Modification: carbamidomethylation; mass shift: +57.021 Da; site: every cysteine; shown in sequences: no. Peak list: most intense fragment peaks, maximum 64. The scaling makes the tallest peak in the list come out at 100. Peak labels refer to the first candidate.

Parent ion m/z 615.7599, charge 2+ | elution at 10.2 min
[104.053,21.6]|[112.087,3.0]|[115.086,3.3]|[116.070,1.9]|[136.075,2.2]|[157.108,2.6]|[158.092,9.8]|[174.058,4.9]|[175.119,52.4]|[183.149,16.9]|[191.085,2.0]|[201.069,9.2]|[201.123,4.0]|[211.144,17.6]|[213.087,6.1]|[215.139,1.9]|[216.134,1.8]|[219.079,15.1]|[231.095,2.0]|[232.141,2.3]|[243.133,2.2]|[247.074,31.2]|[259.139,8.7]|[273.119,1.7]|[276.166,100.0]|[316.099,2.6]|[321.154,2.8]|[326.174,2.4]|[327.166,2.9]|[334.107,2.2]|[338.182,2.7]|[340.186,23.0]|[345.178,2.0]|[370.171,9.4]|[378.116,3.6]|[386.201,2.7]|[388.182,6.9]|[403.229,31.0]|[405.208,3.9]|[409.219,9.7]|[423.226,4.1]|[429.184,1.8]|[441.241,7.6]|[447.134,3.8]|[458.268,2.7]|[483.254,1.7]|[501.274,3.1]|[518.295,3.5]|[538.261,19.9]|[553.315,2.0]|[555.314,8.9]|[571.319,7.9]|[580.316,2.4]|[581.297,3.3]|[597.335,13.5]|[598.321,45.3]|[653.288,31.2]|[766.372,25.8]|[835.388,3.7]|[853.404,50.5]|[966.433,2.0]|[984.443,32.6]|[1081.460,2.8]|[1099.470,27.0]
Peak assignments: y1 at 175.12, y2 at 338.18, y3 at 409.22, y4 at 538.26, y5 at 653.29, y6 at 766.37, y7 at 853.40, y8 at 984.44, y9 at 1099.47, b2 at 247.07, b3 at 378.12, y1-H2O at 157.11, y1-NH3 at 158.09, y2-NH3 at 321.15, y7-H2O at 835.39, y8-H2O at 966.43, y9-H2O at 1081.46, b4-H2O at 447.13, a2 at 219.08, internal-SL at 201.12, internal-DMS at 334.11, immonium M at 104.05, immonium R-NH3 at 112.09, immonium Y at 136.08
Plausible peptides:
  MDMSLDEAYR 0.99
Elemental formula: C50H79N13O19S2 | Error: -0.3 ppm | Explained intensity: 49% | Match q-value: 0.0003 | Neutral mass: 1229.505 Da | Order taken from the database: none

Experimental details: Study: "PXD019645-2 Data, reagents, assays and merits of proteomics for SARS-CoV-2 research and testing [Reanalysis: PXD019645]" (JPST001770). The digest was prepared with trypsin. The peptides were measured on Orbitrap Fusion Lumos.